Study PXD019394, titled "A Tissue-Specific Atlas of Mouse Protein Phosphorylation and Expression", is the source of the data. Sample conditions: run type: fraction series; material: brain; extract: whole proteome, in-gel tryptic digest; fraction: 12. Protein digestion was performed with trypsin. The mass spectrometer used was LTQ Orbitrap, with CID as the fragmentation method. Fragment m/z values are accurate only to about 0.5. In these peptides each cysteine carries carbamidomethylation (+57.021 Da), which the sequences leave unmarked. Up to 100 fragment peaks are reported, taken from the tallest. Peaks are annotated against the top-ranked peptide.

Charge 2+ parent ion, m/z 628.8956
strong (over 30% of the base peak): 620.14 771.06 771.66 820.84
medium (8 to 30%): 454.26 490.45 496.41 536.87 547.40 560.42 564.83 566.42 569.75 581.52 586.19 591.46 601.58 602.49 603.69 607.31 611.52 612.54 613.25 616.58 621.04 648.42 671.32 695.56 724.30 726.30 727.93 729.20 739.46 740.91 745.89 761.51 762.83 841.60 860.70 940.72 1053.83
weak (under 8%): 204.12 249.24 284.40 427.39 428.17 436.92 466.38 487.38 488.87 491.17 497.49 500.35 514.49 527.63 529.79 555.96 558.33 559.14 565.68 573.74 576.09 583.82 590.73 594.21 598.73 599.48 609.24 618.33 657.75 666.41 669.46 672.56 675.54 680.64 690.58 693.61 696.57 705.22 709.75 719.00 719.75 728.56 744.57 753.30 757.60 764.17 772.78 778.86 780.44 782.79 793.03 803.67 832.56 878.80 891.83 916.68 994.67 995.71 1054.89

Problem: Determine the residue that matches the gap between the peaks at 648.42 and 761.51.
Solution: The residue mass of leucine or isoleucine (L/I) is 113.08, which matches the gap of 113.09.

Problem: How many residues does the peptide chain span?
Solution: A total of 12 residues.

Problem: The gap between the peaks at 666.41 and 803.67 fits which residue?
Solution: Here the gap is 137.26, a match for histidine (H) with its residue mass of 137.06.

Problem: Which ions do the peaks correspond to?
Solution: 204.12 -> y2, 284.40 -> b3, 454.26 -> y4, 496.41 -> b5, 497.49 -> b5 isotope, 536.87 -> y10^2, 591.46 -> y5, 620.14 -> prec-H2O^2, 648.42 -> y6, 666.41 -> b7, 744.57 -> y7-NH3, 761.51 -> y7, 803.67 -> b8, 860.70 -> y8, 940.72 -> b9, 1053.83 -> b10, 1054.89 -> b10 isotope

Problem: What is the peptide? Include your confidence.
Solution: {"AIVIVLGHHLGK": "99%"}